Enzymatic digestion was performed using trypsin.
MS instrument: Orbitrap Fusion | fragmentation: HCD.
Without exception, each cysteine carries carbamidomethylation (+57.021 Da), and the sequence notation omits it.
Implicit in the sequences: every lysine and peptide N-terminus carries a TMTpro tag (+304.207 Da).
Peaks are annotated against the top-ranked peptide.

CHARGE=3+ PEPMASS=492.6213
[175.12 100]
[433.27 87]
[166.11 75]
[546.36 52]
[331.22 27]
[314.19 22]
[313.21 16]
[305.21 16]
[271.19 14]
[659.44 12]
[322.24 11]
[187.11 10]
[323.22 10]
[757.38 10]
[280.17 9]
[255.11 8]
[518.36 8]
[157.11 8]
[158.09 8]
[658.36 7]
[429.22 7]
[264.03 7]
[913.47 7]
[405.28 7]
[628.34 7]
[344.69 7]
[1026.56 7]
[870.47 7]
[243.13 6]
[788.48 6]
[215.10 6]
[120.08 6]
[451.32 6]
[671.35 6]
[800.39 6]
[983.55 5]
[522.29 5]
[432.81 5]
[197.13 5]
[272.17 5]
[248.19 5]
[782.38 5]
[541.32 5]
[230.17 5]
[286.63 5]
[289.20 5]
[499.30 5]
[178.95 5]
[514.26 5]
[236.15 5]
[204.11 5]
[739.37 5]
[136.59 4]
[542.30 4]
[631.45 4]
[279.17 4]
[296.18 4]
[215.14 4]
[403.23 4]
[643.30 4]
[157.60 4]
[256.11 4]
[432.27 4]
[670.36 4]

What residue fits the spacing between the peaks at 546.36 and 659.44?
The separation is 113.08, consistent with leucine or isoleucine (L/I) at residue mass 113.08.

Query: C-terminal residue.
Arginine (R)

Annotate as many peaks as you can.
175.12 [y1 +R], 331.22 [y2 +R], 166.11 [y2++], 280.17 [y4++ +LD], 344.69 [y5++ +E], 522.29 [y8++ +LLE], 433.27 [b1 +Q], 546.36 [b2 +L], 659.44 [b3 +L], 788.48 [b4 +E], 157.11 [y1-H2O], 158.09 [y1-NH3], 313.21 [y2-H2O], 314.19 [y2-NH3], 157.60 [y2-NH3++], 429.22 [y3-NH3], 541.32 [y4-H2O], 542.30 [y4-NH3], 670.36 [y5-H2O], 671.35 [y5-NH3], 800.39 [y6-NH3], 913.47 [y7-NH3], 1026.56 [y8-NH3], 405.28 [a1], 518.36 [a2], 631.45 [a3], 215.14 [LE-CO internal], 243.13 [LE internal], 514.26 [ELDR internal], 305.21 [intact tag]

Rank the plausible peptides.
* QLLEELDRR (very high, 99%)

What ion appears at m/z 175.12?
m/z 175.12 is identified as y1, representing the last residue (R), charge 1+.

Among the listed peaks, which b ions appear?
b1, b2, b3 and b4.

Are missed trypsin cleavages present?
1 (after R8).

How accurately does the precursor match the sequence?
From the calculated m/z, 492.6216, an error of -0.5 ppm follows.